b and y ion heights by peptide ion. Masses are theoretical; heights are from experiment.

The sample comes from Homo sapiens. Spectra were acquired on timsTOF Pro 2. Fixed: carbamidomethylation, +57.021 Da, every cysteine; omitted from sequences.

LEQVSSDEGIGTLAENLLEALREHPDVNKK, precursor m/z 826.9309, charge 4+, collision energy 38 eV
243.134 19 b2+
371.193 100 b3+
419.233 43 y7++
470.261 33 b4+
488.319 56 y4+
557.293 21 b5+
603.346 25 y5+
618.346 50 y10++
644.325 48 b6+
653.865 54 y11++
700.399 32 y6+
718.386 22 y12++
759.352 38 b7+
774.928 48 y13++
837.458 22 y7+
888.395 45 b8+
888.492 36 y15++
945.416 27 b9+
953.013 35 y16++
966.500 21 y8+
988.532 39 y17++
1045.074 36 y18++
1058.500 17 b10+
1095.598 17 y19++
1115.521 25 b11+
1124.108 64 y20++
1180.650 42 y21++
1209.161 25 y22++
1216.569 16 b12+
1273.682 24 y23++
1303.159 20 b24++
1306.723 18 y11+
1374.712 28 y25++
1418.228 24 y26++
1531.791 20 y28++

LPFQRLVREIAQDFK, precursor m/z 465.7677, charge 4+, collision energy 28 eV
294.181 100 y2+
409.208 60 y3+
537.267 59 y4+
608.304 55 y5+
642.372 56 b5+
783.941 77 b13++

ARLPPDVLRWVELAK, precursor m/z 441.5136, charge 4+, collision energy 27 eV
331.234 40 y3+
341.230 100 b3+
438.282 36 b4+
460.277 62 y4+
507.808 82 y8++
509.811 96 b9++
557.343 63 y9++
614.856 84 y10++
650.362 60 b6+
652.385 69 b11++
663.382 30 y11++
745.424 28 y6+
749.430 45 b7+
862.515 34 b8+
1014.609 6 y8+

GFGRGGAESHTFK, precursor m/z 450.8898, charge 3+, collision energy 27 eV
266.648 24 y4++
294.181 27 y2+
310.164 34 y5++
395.229 34 y3+
418.220 19 b4+
438.714 6 y8++
467.225 5 y9++
475.241 19 b5+
478.720 31 b10++
529.244 23 b11++
532.263 22 b6+
532.288 24 y4+
545.275 36 y10++
573.786 100 y11++
602.778 32 b12++
603.300 54 b7+
619.320 19 y5+
647.320 21 y12++
732.342 33 b8+
748.362 21 y6+
819.374 14 b9+
819.400 5 y7+
876.421 19 y8+
933.442 25 y9+
956.433 13 b10+

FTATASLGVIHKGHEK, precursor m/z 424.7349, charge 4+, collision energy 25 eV
249.123 59 b2+
276.155 35 y2+
413.214 35 y3+
421.208 60 b4+
424.741 96 y7++
470.236 61 y4+
492.245 46 b5+
502.785 94 y9++
559.327 53 y10++
579.277 19 b6+
598.331 40 y5+
602.844 67 y11++
638.362 56 y12++
688.886 100 y13++
735.390 60 y6+

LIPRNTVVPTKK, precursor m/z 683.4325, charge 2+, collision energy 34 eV
275.208 100 y2+
473.308 53 y4+
572.377 41 y5+
794.488 53 b7+
893.557 59 b8+
1091.657 22 b10+
1139.690 42 y10+
1219.752 63 b11+